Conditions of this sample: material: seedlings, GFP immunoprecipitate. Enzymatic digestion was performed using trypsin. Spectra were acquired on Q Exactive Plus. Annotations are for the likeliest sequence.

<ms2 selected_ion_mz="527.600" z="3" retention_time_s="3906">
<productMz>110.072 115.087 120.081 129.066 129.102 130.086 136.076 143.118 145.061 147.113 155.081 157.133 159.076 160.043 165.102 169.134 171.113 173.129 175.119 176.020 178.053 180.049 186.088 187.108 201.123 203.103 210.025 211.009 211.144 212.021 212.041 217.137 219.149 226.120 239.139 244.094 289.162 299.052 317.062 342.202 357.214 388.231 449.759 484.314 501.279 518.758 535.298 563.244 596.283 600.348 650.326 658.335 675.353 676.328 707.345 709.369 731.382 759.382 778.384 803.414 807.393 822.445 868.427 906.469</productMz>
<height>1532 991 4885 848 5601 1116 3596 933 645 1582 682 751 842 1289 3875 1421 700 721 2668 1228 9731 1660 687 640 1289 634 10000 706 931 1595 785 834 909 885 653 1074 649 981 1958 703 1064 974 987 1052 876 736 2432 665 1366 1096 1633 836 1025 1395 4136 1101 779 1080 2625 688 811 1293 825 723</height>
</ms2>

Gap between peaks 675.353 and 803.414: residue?
Observed 128.061, residue mass 128.059, matched to glutamine (Q).

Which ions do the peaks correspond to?
175.119 = y1, 289.162 = y2, 388.231 = y3, 535.298 = y4, 650.326 = y5, 707.345 = y6, 778.384 = y7, 675.353 = b7, 803.414 = b8, 217.137 = a2, 244.094 = int AGD, 120.081 = imm. F

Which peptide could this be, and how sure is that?
- IMKGSSAQAGDFVNR | 99%